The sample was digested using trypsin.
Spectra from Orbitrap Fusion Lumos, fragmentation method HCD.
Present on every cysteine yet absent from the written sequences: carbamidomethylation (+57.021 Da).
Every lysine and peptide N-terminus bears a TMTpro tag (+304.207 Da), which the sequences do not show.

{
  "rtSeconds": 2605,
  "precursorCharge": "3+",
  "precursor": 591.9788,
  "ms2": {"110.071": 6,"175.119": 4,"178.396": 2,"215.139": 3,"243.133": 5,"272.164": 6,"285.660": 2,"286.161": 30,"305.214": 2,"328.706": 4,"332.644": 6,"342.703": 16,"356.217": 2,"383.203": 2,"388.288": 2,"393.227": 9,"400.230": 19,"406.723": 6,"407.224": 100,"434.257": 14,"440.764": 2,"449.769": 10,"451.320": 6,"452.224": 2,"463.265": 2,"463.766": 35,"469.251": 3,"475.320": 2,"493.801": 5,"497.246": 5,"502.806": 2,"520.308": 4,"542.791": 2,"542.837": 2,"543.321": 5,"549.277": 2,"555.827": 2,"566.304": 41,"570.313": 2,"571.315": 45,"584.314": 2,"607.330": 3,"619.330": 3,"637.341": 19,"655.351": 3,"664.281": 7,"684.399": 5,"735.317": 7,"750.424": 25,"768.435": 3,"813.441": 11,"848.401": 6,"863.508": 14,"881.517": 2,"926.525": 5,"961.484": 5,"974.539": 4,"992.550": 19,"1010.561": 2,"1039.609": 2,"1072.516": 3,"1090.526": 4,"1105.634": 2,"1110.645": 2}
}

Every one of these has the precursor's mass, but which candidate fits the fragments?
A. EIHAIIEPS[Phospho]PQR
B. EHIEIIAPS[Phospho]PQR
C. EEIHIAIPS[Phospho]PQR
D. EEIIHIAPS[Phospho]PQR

EHIEIIAPS[Phospho]PQR (B).

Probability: 99%
Peak assignments:
| m/z | ion |
|---|---|
| 110.071 | Imm-H |
| 175.119 | y(1) |
| 215.139 | internal IE-28 |
| 243.133 | internal IE |
| 286.161 | b(2)(2+) |
| 305.214 | whole tag |
| 332.644 | y(5)(2+) |
| 342.703 | b(3)(2+) |
| 356.217 | internal IEI |
| 383.203 | y(3)-17 |
| 400.230 | y(3) |
| 407.224 | b(4)(2+) |
| 434.257 | b(1) |
| 463.766 | b(5)(2+) |
| 469.251 | y(4)-98 |
| 520.308 | b(6)(2+) |
| 543.321 | a(2) |
| 555.827 | b(7)(2+) |
| 566.304 | y(5)-98 |
| 571.315 | b(2) |
| 637.341 | y(6)-98 |
| 664.281 | y(5) |
| 684.399 | b(3) |
| 735.317 | y(6) |
| 750.424 | y(7)-98 |
| 813.441 | b(4) |
| 848.401 | y(7) |
| 863.508 | y(8)-98 |
| 926.525 | b(5) |
| 961.484 | y(8) |
| 992.550 | y(9)-98 |
| 1039.609 | b(6) |
| 1072.516 | y(9)-18 |
| 1090.526 | y(9) |
| 1105.634 | y(10)-98 |
| 1110.645 | b(7) |